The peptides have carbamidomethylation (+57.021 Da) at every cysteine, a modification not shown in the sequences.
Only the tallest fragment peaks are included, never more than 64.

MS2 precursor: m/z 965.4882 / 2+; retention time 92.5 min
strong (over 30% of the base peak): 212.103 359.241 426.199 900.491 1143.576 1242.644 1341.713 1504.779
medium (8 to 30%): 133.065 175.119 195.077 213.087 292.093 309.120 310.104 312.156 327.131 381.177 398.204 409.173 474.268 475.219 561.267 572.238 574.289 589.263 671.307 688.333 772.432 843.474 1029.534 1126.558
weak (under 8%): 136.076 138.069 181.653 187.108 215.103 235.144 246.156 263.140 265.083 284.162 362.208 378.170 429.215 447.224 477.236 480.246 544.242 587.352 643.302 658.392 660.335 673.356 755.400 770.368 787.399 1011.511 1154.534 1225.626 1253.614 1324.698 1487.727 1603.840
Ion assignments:
* 136.08 = imm Y
* 175.12 = y1
* 187.11 = DV-CO internal
* 195.08 = b2-NH3
* 212.10 = b2
* 213.09 = PD internal
* 215.10 = DV internal
* 235.14 = VY-CO internal
* 246.16 = y2
* 263.14 = VY internal
* 309.12 = b3-H2O
* 310.10 = b3-NH3
* 312.16 = PDV internal
* 327.13 = b3
* 359.24 = y3
* 362.21 = VYV internal
* 378.17 = DVY internal
* 398.20 = a4
* 409.17 = b4-NH3
* 426.20 = b4
* 474.27 = y4
* 475.22 = PDVY internal
* 477.24 = DVYV internal
* 561.27 = a5
* 572.24 = b5-NH3
* 574.29 = PDVYV internal
* 587.35 = y5
* 589.26 = b5
* 658.39 = y6
* 660.34 = a6
* 671.31 = b6-NH3
* 673.36 = PDVYVV internal
* 688.33 = b6
* 755.40 = y7-NH3
* 770.37 = b7-NH3
* 772.43 = y7
* 787.40 = b7
* 843.47 = y8
* 900.49 = y9
* 1029.53 = y10
* 1126.56 = y11-NH3
* 1143.58 = y11
* 1225.63 = y12-NH3
* 1242.64 = y12
* 1324.70 = y13-NH3
* 1341.71 = y13
* 1504.78 = y14
* 1603.84 = y15
Putative IDs:
1. NPDVYVVNEGANALDLAR	99%
Modified residues: none; Calculated monoisotopic mass: 1928.9592 Da; Precursor error: +1.4 ppm; Share of listed intensity explained: 90%; Backbone bonds with an ion: 16 of 17; Protein: Probable oxalyl-CoA decarboxylase OxcA (oxcA, O53639); Neutral mass: 1928.962 Da

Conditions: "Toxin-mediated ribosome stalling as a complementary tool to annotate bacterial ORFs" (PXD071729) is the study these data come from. The sample material stems from Mycobacterium tuberculosis H37Rv. The protease used was trypsin. Measurements were performed with Orbitrap Eclipse as the instrument.